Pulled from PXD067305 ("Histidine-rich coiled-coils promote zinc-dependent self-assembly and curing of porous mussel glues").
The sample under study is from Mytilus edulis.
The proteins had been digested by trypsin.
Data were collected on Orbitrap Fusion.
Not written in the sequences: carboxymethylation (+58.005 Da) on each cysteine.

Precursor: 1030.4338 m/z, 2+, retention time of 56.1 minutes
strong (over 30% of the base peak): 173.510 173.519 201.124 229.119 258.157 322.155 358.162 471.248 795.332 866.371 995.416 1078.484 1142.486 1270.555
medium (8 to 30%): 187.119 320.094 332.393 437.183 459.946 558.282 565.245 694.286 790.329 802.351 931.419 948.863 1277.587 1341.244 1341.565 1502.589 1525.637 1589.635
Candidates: {"DLELSCAQFEATEQN(deam)M(ox)R": "99%"}
Modifications: deamidation on N15 and oxidation on M16 | Theoretical neutral mass: 2058.8510 Da | Mass error: +1.0 ppm | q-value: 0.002 | Protein match: Paramyosin (MEDL_24660, A0A8S3RM96) | Location: 103-119 | Species: Mytilus edulis | Observed mass: 2058.853 Da | Residues whose order the peaks leave open: D1-L2, M16-R17
Peaks accounted for:
322.155	y2
358.162	b3
201.124	a2
1142.486	y9
866.371	y7
795.332	y6
471.248	b4
995.416	y8
229.119	b2
1078.484	y9-CH4SO
1270.555	y10
258.157	y2-CH4SO
1502.589	y12
1525.637	y13-CH4SO
1341.565	y11
931.419	y8-CH4SO
1589.635	y13
437.183	y3
320.094	internal-SCA
558.282	b5
790.329	b7
694.286	y5
1277.587	y11-CH4SO
565.245	y4